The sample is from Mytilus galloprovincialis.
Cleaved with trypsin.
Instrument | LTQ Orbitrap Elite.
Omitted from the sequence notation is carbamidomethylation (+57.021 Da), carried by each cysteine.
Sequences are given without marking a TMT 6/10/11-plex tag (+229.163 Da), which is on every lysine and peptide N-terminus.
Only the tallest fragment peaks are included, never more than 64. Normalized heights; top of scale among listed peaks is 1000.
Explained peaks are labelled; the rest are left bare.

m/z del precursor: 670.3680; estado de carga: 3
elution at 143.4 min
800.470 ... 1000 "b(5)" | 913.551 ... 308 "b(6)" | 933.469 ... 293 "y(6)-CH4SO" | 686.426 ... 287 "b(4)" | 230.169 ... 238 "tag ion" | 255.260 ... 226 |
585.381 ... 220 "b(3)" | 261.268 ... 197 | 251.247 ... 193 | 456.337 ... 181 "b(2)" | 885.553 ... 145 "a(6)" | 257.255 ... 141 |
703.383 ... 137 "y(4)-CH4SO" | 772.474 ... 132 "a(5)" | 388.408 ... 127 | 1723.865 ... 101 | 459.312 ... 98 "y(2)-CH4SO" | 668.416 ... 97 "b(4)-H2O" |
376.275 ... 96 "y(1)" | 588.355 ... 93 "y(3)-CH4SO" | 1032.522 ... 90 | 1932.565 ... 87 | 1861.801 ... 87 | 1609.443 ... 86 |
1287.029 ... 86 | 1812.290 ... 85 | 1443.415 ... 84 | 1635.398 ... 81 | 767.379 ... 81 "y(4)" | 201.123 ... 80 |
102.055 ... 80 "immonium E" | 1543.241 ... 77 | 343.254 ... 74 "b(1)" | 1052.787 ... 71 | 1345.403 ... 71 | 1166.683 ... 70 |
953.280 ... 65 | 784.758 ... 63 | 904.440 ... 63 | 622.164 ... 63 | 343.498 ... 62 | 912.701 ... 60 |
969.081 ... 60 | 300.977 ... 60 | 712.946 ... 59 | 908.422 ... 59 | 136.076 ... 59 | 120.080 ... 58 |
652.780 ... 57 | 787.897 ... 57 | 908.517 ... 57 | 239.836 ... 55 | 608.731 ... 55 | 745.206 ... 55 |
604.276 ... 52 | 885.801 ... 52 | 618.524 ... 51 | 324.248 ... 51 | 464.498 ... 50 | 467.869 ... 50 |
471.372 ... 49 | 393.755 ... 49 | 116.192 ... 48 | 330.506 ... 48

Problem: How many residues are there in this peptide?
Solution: It contains 13 residues.

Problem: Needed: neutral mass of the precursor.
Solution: 2008.082 Da, the result of (m/z minus 1.00728) times 3.

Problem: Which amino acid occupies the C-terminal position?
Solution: Lysine (K)

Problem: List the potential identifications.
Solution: LLETNLVTEDEM[Oxidation]K, 0.99

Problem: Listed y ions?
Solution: y1 and y4.